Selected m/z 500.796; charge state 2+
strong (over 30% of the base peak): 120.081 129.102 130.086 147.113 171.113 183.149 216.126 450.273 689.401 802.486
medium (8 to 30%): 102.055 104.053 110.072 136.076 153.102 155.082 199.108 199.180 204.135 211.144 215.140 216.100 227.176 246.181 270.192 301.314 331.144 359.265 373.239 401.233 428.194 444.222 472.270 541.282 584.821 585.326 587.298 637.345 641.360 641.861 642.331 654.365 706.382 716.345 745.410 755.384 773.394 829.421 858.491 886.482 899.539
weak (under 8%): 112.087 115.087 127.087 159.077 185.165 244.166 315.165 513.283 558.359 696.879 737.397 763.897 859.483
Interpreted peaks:
y8^2+: 450.273
y7: 802.486
y6: 689.401
y1: 147.113
a2: 171.113
y1-H2O: 129.102
y1-NH3: 130.086
b2: 199.108
LCN internal: 331.144
b6: 642.331
PLCNI internal: 541.282
y2: 246.181
y8: 899.539
PLCNIL internal: 654.365
y3: 359.265
PLCN internal: 428.194
b7-H2O: 737.397
Call: TPLCNILVK
Conf.: 0.99
Could also be: none
Mods: none
Theoretical neutral mass: 999.5787 Da
Intensity explained: 46%
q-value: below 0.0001
Source protein: Protein C-mannosyl-transferase DPY19L1 (Dpy19l1, A6X919)
Location: 715-723
Taxon: Mus musculus
Precursor neutral mass: 999.577 Da

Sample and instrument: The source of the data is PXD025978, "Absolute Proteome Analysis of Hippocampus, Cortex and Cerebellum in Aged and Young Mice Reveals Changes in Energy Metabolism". Source organism: Mus musculus. Proteolytic enzyme: trypsin. The fragmentation method was HCD, and the measurements were made on Q Exactive HF.